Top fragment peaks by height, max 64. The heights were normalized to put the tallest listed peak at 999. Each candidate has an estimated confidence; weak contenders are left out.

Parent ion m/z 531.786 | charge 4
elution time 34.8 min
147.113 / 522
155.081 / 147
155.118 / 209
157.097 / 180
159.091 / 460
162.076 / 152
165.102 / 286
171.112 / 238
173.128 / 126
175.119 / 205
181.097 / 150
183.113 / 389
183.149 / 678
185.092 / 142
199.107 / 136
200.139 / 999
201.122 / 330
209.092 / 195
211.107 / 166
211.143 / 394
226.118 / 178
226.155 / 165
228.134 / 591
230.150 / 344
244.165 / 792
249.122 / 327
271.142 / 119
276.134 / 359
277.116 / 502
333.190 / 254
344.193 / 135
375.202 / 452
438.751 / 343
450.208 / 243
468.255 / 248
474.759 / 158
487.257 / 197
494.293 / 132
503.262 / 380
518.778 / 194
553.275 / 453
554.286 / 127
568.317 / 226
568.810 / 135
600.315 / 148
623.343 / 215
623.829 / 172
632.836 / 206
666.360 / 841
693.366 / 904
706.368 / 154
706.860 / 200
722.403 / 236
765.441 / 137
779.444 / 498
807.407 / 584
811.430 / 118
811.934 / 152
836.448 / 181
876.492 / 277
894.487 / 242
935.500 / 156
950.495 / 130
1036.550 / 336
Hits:
* NLFQPLFEVTKNPQSHPK	secure
Modifications: none; Chemical formula: C98H150N26O27; Share of listed intensity explained: 44%; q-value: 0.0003; From protein: AMP deaminase (AMD1, P15274); Location: 540-557; Species: Saccharomyces cerevisiae; Observed mass: 2123.115 Da
Fragment matches:
147.113	y1
200.139	a2
211.107	b2-NH3
226.118	y4-NH3 2+
226.155	y2-H2O
228.134	b2
244.165	y2
344.193	internal TKN
375.202	b3
450.208	internal PQSH
468.255	y4
487.257	internal PLFE
503.262	b4
518.778	y9 2+
568.317	y10 2+
600.315	b5
623.829	y11-H2O 2+
632.836	y11 2+
693.366	y6
706.368	y12 2+
807.407	y7
811.430	y14 2+
811.934	y14 2+ isotope
935.500	y8
1036.550	y9
Probable second peptide in the scan: LNNVEFSLK, 2+, precursor 532.29. Ions: y4 494.293, y5 623.343, y6 722.403, y7 836.448, y8 950.495

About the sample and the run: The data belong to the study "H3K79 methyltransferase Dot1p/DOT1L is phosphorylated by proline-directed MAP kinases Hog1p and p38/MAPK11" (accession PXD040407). The sample was taken from Saccharomyces cerevisiae. Enzymatic digestion was performed using trypsin. The data come from Q Exactive HF.